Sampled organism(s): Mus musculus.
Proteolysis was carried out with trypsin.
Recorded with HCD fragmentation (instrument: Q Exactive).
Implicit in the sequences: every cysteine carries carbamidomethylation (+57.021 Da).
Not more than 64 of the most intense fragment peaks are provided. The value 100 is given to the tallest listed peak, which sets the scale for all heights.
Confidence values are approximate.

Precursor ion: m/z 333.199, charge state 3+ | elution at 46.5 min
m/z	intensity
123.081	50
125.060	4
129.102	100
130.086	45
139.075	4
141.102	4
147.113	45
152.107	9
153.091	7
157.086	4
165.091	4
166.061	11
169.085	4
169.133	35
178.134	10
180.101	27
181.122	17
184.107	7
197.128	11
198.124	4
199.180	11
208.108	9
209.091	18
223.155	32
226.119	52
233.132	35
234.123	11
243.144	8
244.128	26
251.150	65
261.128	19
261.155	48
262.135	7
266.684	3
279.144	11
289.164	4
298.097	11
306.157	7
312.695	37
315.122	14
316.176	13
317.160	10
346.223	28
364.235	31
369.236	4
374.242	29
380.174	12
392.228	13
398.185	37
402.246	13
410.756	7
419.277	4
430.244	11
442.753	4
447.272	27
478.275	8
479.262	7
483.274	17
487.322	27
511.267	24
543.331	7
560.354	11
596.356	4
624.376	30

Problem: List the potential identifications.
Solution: IM[Oxidation]IHLINK (confidence 0.99)

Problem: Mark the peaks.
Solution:
129.10 → y1-H2O
261.16 → y2
130.09 → y1-NH3
147.11 → y1
398.19 → internal-M[Oxidation]IH
312.70 → y5^2+
233.13 → a2
364.24 → internal-IHL
624.38 → y5
374.24 → y3
447.27 → b4-CH4SO
487.32 → y4
244.13 → y2-NH3
511.27 → b4
261.13 → b2
483.27 → a4
197.13 → b2-CH4SO
560.35 → b5-CH4SO
243.14 → y2-H2O
478.28 → internal-HLIN
410.76 → y7-CH4SO^2+
369.24 → y6^2+
442.75 → y7^2+

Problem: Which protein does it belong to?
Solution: Major urinary protein 20 (Mup20, Q5FW60), residues 120 to 127 (shared; other genes: 1).

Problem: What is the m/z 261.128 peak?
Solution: m/z 261.128 corresponds to b2, i.e. the first 2 residues (IM), charge 1+.

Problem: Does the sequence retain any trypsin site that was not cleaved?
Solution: No site was missed.